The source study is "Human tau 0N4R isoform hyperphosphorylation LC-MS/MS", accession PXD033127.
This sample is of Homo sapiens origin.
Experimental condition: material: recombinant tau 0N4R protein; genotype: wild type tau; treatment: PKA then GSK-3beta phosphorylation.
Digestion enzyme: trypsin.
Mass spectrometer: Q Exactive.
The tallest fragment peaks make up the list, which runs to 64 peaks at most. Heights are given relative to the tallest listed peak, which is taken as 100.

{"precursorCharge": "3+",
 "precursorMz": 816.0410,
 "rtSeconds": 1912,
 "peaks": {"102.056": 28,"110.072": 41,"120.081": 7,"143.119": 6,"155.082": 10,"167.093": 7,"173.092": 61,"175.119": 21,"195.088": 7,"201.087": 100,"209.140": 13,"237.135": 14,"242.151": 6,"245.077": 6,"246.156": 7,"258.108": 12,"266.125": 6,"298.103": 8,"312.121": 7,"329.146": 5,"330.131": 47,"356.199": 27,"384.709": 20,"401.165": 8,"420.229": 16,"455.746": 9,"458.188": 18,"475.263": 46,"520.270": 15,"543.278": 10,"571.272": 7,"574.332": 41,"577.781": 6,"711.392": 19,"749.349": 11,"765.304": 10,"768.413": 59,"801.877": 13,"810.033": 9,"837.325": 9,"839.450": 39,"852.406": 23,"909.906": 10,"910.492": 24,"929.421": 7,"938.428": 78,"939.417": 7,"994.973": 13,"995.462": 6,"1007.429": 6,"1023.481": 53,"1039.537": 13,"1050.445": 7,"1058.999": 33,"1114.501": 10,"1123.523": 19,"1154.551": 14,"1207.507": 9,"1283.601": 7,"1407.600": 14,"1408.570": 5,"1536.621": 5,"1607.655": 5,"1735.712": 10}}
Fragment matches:
201.087,b_2+
938.428,y_18++
173.092,a_2+
768.413,y_7+
1023.481,y_20++
330.131,b_3+
475.263,y_4+
574.332,y_5+
110.072,immonium H
839.450,y_8+
1058.999,y_21++
102.056,immonium E
356.199,y_6++
910.492,y_9+
175.119,y_1+
384.709,y_7++
1123.523,y_22++
711.392,y_6+
458.188,b_5+
420.229,y_8++
520.270,y_10++
237.135,internal-HV
1407.600,b_14+
1154.551,y_11+
1039.537,y_10+
209.140,internal-HV-CO
994.973,y_19++
258.108,internal-EAG
749.349,y_22+++
543.278,a_6+
765.304,b_8+
810.033,precursor-H2O+++
455.746,y_9++
401.165,b_4+
195.088,internal-GH
1050.445,b_11+
571.272,b_6+
312.121,b_3-H2O+
1283.601,y_12+
246.156,y_2+
167.093,internal-GH-CO
929.421,y_18-H2O++
266.125,internal-AGH
245.077,internal-ED
577.781,y_11++
242.151,internal-AGI
1607.655,b_16+
1536.621,b_15+
329.146,internal-EAAG
Peptide call: AEEAGIGDTPSLEDEAAGHVTQAR + a sodium ion in place of a proton (+21.982 Da) (site open) - fairly confident
Neutral mass: 2445.101 Da